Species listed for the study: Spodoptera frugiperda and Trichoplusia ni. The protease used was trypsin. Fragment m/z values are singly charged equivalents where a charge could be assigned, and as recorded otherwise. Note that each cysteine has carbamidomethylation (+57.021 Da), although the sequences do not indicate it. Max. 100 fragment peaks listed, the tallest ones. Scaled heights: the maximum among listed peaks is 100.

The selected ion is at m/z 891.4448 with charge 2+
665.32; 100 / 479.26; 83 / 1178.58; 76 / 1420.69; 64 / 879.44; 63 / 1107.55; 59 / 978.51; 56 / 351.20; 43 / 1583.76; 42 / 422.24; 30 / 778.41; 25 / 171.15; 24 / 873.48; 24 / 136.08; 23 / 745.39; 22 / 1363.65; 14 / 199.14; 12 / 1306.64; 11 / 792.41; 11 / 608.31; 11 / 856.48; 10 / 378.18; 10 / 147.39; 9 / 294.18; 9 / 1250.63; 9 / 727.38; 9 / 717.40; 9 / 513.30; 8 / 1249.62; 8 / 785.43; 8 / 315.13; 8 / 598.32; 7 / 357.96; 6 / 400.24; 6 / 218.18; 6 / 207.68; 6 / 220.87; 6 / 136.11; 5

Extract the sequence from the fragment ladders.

A neutral mass of 1780.875 Da follows from the precursor at m/z 891.4448 with charge 2+.

y ions in order from the C-terminus, measured from water plus a proton (19.018):
y 792.41: +773.39 = a gap (residues unknown)
y 879.44: +87.03 = S
y 978.51: +99.07 = V
y 1107.55: +129.04 = E
y 1178.58: +71.03 = A
y 1249.62: +71.04 = A
y 1306.64: +57.02 = G
y 1363.65: +57.01 = G
y 1420.69: +57.04 = G
y 1583.76: +163.07 = Y
Going from the last y ion to the whole peptide (MH+): 198.12 = a gap consistent with V + V

So far the sequence reads <198.12>YGGGAAEVS<773.39>, with masses in place of the unread parts.

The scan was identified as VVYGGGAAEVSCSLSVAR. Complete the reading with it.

198.12 = VV (calculated 198.137)
773.39 = C[Carbamidomethyl]SLSVAR (calculated 773.385)
Whole peptide: calculated 1780.878 Da, measured 1780.875.

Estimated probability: 0.99
Matched peaks: 792.41 -> y7+, 879.44 -> y8+, 978.51 -> y9+, 1107.55 -> y10+, 1178.58 -> y11+, 1249.62 -> y12+, 1306.64 -> y13+, 1363.65 -> y14+, 1420.69 -> y15+, 1583.76 -> y16+, 199.14 -> b2+, 171.15 -> a2+, 136.08 -> immonium Y